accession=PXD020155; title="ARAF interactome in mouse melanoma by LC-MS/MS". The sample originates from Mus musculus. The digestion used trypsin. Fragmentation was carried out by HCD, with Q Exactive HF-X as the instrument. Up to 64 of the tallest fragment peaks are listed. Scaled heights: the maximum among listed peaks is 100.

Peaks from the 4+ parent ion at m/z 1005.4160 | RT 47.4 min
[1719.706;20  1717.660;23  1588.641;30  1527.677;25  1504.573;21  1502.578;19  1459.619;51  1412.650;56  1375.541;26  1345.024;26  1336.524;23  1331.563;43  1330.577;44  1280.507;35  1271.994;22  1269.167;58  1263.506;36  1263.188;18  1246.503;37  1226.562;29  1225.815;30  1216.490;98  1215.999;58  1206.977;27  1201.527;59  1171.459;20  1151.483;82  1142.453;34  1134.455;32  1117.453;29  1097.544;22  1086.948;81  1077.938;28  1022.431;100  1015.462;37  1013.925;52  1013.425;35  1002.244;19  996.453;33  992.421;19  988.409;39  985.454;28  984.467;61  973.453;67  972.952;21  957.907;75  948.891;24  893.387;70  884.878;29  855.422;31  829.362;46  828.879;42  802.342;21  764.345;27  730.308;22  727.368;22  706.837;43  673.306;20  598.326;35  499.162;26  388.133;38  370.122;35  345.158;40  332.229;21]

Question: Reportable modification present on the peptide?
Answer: No, nothing to report.

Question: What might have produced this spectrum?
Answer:
1. NVMYLHQEGEEEEEEEEEEEDGEEIEQEHEGKK: 99%

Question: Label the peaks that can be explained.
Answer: 332.229 [y3]; 598.326 [y5]; 727.368 [y6]; 855.422 [y7]; 984.467 [y8]; 1097.544 [y9]; 1412.650 [y12]; 706.837 [y12++]; 1527.677 [y13]; 764.345 [y13++]; 828.879 [y14++]; 893.387 [y15++]; 957.907 [y16++]; 1022.431 [y17++]; 1086.948 [y18++]; 1151.483 [y19++]; 1215.999 [y20++]; 1280.507 [y21++]; 1345.024 [y22++]; 1502.578 [y25++]; 1269.167 [y31+++]; 345.158 [b3]; 1015.462 [b8]; 1201.527 [b10]; 1330.577 [b11]; 1459.619 [b12]; 730.308 [b12++]; 1588.641 [b13]; 1717.660 [b14]; 988.409 [b16++]; 1117.453 [b18++]; 1246.503 [b20++]; 884.878 [y15-NH3++]; 948.891 [y16-H2O++]; 1013.425 [y17-H2O++]; 1013.925 [y17-NH3++]; 1077.938 [y18-H2O++]; 1142.453 [y19-H2O++]; 1206.977 [y20-H2O++]; 1271.994 [y21-NH3++]; 1336.524 [y22-NH3++]; 370.122 [int(EEE-H2O)]; 388.133 [int(EEE)]; 1216.490 [y20++ M+1]

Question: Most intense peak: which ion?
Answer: Peak at m/z 1022.431, assigned y17++: the last 17 residues (EEEEDGEEIEQEHEGKK), charge 2+.